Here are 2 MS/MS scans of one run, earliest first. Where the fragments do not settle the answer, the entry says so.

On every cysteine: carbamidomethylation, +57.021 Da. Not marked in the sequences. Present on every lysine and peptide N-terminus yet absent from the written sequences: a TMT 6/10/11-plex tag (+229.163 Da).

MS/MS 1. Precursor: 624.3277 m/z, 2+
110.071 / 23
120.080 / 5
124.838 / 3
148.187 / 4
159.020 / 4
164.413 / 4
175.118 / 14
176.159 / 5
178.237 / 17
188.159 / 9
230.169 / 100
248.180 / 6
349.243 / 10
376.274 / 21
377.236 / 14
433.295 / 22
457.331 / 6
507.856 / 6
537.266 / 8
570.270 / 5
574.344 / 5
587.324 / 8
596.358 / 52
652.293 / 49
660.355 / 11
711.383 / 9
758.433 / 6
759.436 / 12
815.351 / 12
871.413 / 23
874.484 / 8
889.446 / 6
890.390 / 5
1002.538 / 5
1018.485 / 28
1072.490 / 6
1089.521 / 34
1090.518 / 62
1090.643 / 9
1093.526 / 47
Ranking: unknown

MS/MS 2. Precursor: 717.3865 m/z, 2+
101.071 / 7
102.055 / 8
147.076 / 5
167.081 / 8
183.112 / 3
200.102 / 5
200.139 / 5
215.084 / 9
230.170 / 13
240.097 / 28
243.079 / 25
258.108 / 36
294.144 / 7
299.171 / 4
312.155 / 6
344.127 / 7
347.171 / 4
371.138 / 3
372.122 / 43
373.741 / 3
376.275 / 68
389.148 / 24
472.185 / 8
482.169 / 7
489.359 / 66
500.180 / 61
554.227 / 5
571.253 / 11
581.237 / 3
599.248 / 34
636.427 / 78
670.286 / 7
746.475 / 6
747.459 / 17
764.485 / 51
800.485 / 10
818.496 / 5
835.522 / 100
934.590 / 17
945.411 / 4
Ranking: none found

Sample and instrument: The sample was sourced from Felis catus. The protein sample was treated with trypsin for digestion. Instrument used: Orbitrap Fusion Lumos.